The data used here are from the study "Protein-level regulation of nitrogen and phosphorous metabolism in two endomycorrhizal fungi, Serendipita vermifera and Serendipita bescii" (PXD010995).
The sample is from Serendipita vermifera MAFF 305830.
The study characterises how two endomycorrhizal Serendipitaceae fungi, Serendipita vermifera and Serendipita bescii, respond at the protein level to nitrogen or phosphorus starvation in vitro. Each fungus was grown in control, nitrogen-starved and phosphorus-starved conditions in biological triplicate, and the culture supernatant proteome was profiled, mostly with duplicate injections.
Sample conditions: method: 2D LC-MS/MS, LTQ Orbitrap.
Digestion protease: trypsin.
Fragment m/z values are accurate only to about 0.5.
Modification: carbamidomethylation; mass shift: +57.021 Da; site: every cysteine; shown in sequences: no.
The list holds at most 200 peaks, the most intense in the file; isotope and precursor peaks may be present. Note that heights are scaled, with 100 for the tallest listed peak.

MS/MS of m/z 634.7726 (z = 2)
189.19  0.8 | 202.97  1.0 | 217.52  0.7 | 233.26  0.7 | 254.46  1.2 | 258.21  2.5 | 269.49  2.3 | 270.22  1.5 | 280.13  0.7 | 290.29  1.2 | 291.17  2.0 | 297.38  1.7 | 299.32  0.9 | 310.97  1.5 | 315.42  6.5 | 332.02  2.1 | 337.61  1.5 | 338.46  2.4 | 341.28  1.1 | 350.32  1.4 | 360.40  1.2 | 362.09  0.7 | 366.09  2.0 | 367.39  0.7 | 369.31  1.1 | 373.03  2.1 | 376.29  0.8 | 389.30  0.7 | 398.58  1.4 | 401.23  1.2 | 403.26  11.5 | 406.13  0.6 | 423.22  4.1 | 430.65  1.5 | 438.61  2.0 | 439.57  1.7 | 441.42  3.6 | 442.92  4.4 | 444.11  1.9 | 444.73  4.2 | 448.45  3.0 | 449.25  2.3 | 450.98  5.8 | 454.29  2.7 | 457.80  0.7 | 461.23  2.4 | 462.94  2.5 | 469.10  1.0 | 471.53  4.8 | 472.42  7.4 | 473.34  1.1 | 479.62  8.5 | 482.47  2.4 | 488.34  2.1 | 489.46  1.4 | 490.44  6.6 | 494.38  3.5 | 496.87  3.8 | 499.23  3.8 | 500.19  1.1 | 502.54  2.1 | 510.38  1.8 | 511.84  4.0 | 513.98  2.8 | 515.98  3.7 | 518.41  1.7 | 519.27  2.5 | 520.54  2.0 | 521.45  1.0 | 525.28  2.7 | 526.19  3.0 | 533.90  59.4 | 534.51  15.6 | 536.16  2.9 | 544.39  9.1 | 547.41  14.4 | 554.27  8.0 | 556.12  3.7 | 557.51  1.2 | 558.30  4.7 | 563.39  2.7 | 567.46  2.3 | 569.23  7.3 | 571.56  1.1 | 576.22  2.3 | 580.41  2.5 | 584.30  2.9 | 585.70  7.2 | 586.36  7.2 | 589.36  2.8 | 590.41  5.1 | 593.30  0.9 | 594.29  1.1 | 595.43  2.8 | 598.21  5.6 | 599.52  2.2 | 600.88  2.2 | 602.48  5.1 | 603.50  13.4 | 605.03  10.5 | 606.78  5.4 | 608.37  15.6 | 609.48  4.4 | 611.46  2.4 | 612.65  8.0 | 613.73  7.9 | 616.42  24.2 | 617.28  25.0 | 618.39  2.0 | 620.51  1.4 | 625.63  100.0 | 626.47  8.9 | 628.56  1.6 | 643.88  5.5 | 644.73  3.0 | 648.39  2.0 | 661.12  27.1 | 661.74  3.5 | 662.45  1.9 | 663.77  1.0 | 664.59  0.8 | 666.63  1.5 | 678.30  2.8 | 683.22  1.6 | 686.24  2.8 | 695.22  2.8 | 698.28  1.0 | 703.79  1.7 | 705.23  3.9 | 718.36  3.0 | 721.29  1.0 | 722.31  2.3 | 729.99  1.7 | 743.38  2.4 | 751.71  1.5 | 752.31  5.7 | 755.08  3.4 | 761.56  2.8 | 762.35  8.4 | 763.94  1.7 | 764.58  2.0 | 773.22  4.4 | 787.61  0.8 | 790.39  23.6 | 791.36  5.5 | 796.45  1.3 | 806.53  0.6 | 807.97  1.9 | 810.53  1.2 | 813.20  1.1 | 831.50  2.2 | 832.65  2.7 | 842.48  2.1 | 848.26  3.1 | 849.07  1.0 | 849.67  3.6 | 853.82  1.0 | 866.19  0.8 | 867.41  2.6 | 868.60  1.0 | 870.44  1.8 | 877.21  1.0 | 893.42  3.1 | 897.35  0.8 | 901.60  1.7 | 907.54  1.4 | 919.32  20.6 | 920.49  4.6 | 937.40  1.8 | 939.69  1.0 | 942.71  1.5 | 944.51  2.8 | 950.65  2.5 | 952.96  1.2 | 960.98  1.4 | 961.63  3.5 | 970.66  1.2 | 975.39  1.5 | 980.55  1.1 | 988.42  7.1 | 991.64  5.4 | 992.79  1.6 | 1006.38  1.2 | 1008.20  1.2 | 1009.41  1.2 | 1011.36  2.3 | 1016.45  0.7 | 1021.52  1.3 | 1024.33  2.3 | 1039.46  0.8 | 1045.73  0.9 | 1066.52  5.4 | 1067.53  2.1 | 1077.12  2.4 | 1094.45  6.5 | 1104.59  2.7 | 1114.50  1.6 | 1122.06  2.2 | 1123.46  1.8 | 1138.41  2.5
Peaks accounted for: 403.26 y3, 461.23 b4-H2O, 533.90 y9^2+, 547.41 y5, 608.37 b5, 609.48 b5 iso1, 625.63 prec-H2O^2+, 661.12 y6, 705.23 b6-NH3, 722.31 b6, 762.35 b7-NH3, 790.39 y7, 791.36 y7 iso1, 919.32 y8, 920.49 y8 iso1, 1094.45 b10
Best match: SDFEENGSLDR
P(correct): 99%
Monoisotopic mass: 1267.5317 Da
Mass error: -0.8 ppm
Matched intensity: 36%
From protein: Vacuolar proton pump subunit B (M408DRAFT_23745, A0A0C3AUW2)
Protein's organism: Serendipita vermifera